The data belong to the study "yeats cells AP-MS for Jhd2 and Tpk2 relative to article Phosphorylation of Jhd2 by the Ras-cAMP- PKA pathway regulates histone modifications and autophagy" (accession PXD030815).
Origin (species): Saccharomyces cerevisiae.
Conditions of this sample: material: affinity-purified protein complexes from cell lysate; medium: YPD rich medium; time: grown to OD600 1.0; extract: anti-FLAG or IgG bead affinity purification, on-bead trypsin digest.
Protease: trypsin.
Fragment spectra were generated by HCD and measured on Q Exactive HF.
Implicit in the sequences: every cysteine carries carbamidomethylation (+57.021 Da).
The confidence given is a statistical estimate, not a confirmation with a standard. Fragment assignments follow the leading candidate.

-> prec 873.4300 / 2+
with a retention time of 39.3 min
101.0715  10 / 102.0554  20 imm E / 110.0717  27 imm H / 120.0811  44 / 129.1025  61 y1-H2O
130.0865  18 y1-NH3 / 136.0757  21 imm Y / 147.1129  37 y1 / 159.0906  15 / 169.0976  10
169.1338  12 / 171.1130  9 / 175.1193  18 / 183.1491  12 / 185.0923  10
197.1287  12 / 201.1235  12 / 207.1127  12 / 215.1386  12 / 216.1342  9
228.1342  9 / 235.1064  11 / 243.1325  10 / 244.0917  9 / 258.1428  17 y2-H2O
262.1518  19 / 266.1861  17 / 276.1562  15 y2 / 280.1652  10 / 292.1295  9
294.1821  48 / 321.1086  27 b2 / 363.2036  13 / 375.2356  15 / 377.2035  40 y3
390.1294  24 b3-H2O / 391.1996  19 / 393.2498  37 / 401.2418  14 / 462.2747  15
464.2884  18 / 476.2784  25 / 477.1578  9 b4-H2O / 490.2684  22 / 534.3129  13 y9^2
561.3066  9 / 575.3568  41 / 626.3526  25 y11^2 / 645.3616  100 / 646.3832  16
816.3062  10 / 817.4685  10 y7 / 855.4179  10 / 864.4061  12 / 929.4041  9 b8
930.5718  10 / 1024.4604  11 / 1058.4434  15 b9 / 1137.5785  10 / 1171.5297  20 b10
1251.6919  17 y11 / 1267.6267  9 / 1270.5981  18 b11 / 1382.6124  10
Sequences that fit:
1) [+27.9949]-YESSPSHIELVVTEK 0.85
Mods: formylation on the N-terminus; Calculated monoisotopic mass: 1744.8519 Da; Precursor error: -3.7 ppm; Intensity explained: 37%; Bond coverage: 10 of 14; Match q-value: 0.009; Measured neutral mass: 1744.845 Da; Order not shown by the fragments: Y1-E2, P5-S6, H7-I8